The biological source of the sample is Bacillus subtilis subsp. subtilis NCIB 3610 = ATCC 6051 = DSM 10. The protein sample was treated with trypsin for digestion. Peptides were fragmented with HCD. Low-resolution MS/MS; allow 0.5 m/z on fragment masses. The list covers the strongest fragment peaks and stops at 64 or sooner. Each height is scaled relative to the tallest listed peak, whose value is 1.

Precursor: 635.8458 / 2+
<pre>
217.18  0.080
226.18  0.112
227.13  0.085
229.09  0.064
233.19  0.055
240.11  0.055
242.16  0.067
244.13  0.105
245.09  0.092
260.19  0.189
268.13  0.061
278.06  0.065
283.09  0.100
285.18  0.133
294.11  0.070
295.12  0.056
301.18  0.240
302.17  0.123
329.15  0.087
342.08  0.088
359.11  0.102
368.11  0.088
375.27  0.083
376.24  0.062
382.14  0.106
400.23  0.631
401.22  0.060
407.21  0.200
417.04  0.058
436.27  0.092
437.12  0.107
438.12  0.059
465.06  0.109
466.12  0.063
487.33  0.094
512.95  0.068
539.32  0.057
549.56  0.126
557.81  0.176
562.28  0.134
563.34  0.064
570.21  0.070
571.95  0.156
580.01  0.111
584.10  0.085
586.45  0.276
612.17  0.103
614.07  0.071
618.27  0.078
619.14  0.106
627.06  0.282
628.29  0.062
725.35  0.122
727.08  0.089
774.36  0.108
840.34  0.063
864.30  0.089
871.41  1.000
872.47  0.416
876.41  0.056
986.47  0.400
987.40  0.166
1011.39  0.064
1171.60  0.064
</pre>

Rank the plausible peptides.
* VGKDPFGYFLK, probability 99%

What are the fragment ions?
260.19: y2+; 407.21: y3+; 570.21: y4+; 774.36: y6+; 871.41: y7+; 436.27: y7++; 986.47: y8+; 557.81: y9++; 1171.60: y10+; 586.45: y10++; 285.18: b3+; 400.23: b4+; 864.30: b8+; 1011.39: b9+; 242.16: y2-H2O+; 268.13: b3-NH3+; 382.14: b4-H2O+; 627.06: prec-H2O++; 401.22: b4+ isotope; 872.47: y7+ isotope; 987.40: y8+ isotope

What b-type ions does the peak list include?
b3, b4, b8 and b9.

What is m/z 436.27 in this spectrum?
At m/z 436.27 the ion is y7++, which denotes the last 7 residues (PFGYFLK), charge 2+.

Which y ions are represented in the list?
y2, y3, y4, y6, y7, y8, y9 and y10.